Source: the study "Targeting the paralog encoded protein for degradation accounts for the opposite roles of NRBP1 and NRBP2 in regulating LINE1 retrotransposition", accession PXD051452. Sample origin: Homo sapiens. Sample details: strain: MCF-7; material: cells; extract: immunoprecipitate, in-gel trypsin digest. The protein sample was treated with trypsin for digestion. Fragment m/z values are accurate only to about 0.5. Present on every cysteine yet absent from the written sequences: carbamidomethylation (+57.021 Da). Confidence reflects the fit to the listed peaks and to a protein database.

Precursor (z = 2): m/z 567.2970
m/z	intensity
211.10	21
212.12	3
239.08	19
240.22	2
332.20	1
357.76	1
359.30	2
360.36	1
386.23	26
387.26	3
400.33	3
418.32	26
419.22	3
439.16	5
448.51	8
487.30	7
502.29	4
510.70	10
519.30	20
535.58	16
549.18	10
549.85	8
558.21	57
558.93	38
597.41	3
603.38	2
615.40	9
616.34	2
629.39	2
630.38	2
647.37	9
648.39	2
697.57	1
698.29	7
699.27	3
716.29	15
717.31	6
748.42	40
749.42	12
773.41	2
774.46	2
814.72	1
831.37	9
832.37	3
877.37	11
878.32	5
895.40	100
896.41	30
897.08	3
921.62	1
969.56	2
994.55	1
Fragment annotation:
  418.32 y4
  519.30 y5 +T
  647.37 y6 +Q
  748.42 y7 +T
  895.40 y8 +M[+15.9949]
  239.08 b2 +[+26.0157]-IV
  386.23 b3 +M[+15.9949]
  487.30 b4 +T
  615.40 b5 +Q
  716.29 b6 +T
  400.33 y4-H2O
  502.29 y5-NH3
  629.39 y6-H2O
  630.38 y6-NH3
  877.37 y8-H2O
  597.41 b5-H2O
  698.29 b6-H2O
  211.10 a2
  558.21 precursor-H2O^2
  387.26 b3 isotope
  419.22 y4 isotope
  616.34 b5 isotope
  648.39 y6 isotope
  717.31 b6 isotope
  749.42 y7 isotope
  896.41 y8 isotope
Assignment: [+26.0157]-IVM[+15.9949]TQTPSSK (70%)
Neutral mass: 1132.579 Da